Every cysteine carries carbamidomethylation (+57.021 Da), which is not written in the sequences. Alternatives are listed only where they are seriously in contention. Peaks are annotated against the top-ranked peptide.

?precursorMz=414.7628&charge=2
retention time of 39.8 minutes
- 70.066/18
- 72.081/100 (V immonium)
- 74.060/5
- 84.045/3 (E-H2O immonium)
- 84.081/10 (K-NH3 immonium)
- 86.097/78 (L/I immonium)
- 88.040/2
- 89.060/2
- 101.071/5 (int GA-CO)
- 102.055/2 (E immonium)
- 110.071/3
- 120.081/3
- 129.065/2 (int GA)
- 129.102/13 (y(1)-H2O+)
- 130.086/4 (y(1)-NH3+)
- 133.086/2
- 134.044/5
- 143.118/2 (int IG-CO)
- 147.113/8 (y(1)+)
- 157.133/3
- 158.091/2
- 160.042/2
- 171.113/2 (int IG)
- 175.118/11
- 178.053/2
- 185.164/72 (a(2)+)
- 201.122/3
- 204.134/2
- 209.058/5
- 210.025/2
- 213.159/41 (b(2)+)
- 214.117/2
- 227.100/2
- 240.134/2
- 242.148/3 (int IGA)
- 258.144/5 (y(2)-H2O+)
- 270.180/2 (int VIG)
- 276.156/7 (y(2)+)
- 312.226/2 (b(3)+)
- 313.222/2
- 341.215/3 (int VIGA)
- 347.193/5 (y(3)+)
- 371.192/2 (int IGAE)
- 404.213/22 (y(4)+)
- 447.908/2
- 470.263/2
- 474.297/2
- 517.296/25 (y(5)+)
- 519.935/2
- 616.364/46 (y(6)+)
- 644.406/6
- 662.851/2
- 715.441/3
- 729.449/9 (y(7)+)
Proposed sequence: VLVIGAEK
Confidence: near certain, 99%
Close rivals: none
PTMs: none | Chemical formula: C38H69N9O11 | Precursor mass error: -0.7 ppm | Matched intensity: 83% | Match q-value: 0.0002 | Protein match: Beta-ketoacyl-[acyl-carrier-protein] synthase III (fabH, A0A9R0NU14) | Precursor neutral mass: 827.511 Da

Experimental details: Source organism: Amycolatopsis mediterranei S699. Sample conditions: material: cells. Protease used: trypsin. Acquisition was done on Q Exactive.